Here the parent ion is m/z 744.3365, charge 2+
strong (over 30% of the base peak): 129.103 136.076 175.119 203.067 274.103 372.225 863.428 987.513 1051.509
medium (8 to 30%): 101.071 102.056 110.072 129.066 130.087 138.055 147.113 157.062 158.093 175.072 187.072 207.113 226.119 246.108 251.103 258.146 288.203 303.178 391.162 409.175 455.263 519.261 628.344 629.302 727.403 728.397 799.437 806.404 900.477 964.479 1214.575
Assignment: SDAYSTGSSLM(ox)PQK, 99%
Mods: oxidation on M11
Monoisotopic mass: 1486.6610 Da
Share of listed intensity explained: 74%
Bonds covered: 9 of 13
Order taken from the database: S1-D2, S8-L10, P12-Q13
Annotation: imm. Q (101.071), y1-H2O (129.103), y1-NH3 (130.087), imm. Y (136.076), y1 (147.113), a2 (175.072), int. DA (187.072), b2 (203.067), int. PQ (226.119), a3 (246.108), int. YS (251.103), y2-NH3 (258.146), b3 (274.103), y3 (372.225), int. YSTG (409.175), y4-CH4SO (455.263), y4 (519.261), y8-CH4SO (799.437), y7 (806.404), y8 (863.428), y9-CH4SO (900.477), y9 (964.479), y10-CH4SO (987.513), y10 (1051.509), y11 (1214.575)

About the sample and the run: The sample originates from Homo sapiens. The sample: material: liver tissue; method: LC-MS/MS, Q Exactive HF. The method of fragmentation was HCD.